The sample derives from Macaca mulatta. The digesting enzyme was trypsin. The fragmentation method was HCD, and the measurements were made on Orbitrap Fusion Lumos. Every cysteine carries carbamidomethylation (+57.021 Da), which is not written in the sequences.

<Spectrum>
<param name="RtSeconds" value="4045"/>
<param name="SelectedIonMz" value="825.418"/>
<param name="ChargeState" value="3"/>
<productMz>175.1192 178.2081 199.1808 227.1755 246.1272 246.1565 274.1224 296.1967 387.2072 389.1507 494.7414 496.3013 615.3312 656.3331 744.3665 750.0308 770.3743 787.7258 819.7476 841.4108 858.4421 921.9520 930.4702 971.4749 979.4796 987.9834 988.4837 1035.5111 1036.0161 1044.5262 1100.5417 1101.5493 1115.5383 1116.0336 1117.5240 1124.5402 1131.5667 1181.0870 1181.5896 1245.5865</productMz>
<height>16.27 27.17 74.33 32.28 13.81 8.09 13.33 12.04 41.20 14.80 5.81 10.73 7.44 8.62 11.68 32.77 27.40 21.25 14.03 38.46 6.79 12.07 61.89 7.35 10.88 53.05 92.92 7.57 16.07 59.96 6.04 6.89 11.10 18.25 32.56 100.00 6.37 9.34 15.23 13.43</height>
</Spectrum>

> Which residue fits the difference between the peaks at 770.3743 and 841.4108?
The observed gap, 71.0365, agrees with the residue mass of alanine (A), 71.0371.

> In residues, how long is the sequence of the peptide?
A total of 21 residues.

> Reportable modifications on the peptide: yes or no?
No.

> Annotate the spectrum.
{"y1": 175.1192, "y2": 246.1565, "y4": 496.3013, "y5": 656.3331, "y6": 770.3743, "y7": 841.4108, "y8": 988.4837, "y8++": 494.7414, "y9": 1117.5240, "y10": 1245.5865, "y14++": 858.4421, "y16++": 930.4702, "y17++": 987.9834, "y18++": 1044.5262, "y19++": 1124.5402, "y19+++": 750.0308, "y20++": 1181.0870, "y20+++": 787.7258, "b2": 227.1755, "b3": 387.2072, "y16-NH3++": 921.9520, "y17-NH3++": 979.4796, "y18-H2O++": 1035.5111, "y18-NH3++": 1036.0161, "y19-H2O++": 1115.5383, "y19-NH3++": 1116.0336, "a2": 199.1808, "parent-NH3+++": 819.7476, "internal LC-CO": 246.1272, "internal LC": 274.1224, "internal CLD": 389.1507, "y20++ 13C": 1181.5896}

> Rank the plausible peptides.
1. LLCLDGSRKSVQEFANCHLAR, probability 99%